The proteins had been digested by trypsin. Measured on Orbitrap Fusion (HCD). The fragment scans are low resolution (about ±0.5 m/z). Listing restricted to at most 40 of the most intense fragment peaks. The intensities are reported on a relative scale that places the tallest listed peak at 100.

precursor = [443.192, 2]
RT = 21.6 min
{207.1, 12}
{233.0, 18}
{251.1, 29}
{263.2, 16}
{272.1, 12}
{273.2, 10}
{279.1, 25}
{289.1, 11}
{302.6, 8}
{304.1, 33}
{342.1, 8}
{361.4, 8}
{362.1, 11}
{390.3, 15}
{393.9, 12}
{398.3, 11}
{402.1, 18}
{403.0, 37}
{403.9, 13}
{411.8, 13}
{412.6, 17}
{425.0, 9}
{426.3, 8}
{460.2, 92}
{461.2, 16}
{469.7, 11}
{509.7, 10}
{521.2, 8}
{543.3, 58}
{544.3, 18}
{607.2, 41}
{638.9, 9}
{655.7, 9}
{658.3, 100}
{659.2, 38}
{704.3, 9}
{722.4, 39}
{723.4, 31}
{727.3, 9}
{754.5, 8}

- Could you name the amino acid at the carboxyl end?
  Arginine (R)

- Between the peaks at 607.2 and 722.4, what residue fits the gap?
  They sit 115.2 apart, and that matches aspartate (D) (residue mass 115.0).

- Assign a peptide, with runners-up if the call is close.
  YDM(ox)GVER, confident, 98%

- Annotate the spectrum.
  460.2: y4 | 607.2: y5 | 722.4: y6 | 403.0: y3 | 304.1: y2 | 251.1: a2 | 279.1: b2 | 461.2: y4 isotope | 403.9: y3 isotope | 704.3: y6-H2O